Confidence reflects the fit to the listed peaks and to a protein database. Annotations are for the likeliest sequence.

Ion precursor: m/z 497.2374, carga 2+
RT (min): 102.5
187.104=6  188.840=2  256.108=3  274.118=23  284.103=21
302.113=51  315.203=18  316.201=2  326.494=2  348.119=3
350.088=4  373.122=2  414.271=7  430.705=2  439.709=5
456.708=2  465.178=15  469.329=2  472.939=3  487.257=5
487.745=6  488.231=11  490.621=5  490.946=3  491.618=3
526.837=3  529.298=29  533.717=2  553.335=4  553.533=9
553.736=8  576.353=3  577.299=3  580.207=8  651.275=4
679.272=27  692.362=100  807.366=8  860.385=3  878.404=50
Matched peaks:
mz,ion
274.118,a2
284.103,b2-H2O
302.113,b2
315.203,y3
414.271,y4
430.705,b7-H2O^2
439.709,b7^2
465.178,b3
488.231,p-H2O^2
529.298,y5
580.207,b4
651.275,a5
679.272,b5
692.362,y6
807.366,b6
878.404,b7
Peptide call: DWYDVKAP [secure, 99%]
PTMs: none | Formula: C47H64N10O14 | Explained intensity: 81% | Bonds covered: 6 of 7 | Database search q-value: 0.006 | Measured neutral mass: 992.460 Da | Residues whose order the peaks leave open: D1-W2

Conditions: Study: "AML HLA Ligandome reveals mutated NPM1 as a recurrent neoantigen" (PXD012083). Organism of origin: Homo sapiens. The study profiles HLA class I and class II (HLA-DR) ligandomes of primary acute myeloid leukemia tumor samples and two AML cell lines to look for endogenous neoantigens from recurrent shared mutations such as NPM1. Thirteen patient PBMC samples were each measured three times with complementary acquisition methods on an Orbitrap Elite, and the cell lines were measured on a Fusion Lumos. Conditions of this sample: material: peripheral blood mononuclear cells; clinical group: acute myeloid leukemia; extract: HLA-bound peptides (immunoprecipitation). No protease step here; the peptides were measured undigested. Fragment ions were generated by CID.